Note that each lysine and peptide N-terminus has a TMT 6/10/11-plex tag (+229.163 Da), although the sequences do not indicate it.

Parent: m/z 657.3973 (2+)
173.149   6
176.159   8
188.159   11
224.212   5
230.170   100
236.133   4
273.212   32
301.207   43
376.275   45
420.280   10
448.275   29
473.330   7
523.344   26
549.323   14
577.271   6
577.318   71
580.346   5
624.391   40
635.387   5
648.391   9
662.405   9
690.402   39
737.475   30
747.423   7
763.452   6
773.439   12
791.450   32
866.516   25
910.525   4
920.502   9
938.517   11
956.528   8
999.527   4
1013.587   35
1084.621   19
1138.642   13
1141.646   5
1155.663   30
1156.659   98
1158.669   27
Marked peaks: 376.275 is y1, 523.344 is y2, 624.391 is y3, 737.475 is y4, 866.516 is y5, 1013.587 is y6, 301.207 is b1, 448.275 is b2, 577.318 is b3, 690.402 is b4, 791.450 is b5, 938.517 is b6, 773.439 is b5-H2O, 920.502 is b6-H2O, 273.212 is a1, 420.280 is a2, 549.323 is a3, 662.405 is a4, 763.452 is a5, 910.525 is a6, 648.391 is p-H2O²⁺, 230.170 is tag ion
Interpretation: AFELTFK
ID confidence: confident, 99%
Not ruled out: -
PTMs: only the fixed ones | Chemical formula: C58[13C]8H102N10[15N]2O15 | Calculated mass: 1312.7797 Da | Error: +0.3 ppm | Share of listed intensity explained: 70% | Bonds covered: 6 of 6 | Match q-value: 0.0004 | Observed mass: 1312.780 Da

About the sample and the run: Derived from Canis lupus familiaris. Sample conditions: strain: MDCK-II. Digestion protease: trypsin. The measurements were made on Orbitrap Fusion Lumos.